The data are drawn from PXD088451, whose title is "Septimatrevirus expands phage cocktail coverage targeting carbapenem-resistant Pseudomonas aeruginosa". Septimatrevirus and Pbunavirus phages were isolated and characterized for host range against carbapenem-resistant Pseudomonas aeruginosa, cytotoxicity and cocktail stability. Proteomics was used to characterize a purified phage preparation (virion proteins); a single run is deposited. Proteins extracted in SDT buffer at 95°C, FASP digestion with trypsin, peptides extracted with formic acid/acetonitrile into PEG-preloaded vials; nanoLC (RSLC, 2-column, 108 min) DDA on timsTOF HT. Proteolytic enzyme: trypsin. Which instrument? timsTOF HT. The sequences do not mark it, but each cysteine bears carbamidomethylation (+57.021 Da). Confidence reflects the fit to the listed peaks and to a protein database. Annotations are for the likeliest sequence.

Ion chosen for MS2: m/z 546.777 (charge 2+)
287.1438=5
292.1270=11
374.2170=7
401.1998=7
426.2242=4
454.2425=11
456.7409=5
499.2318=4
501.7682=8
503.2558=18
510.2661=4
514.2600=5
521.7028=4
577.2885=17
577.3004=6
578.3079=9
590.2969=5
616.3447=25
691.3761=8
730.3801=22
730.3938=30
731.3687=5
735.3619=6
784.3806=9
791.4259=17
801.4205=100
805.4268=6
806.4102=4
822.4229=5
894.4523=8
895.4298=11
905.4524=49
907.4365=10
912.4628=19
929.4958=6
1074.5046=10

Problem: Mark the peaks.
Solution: y3 at 374.2170, y4 at 503.2558, y5 at 616.3447, y6 at 730.3801, y7 at 801.4205, y8 at 929.4958, b2 at 292.1270, b5 at 590.2969, y7-NH3 at 784.3806, y8-NH3 at 912.4628

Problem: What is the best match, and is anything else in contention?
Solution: YQANLEQAR (almost certain)

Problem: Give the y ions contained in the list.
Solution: y3, y4, y5, y6, y7 and y8.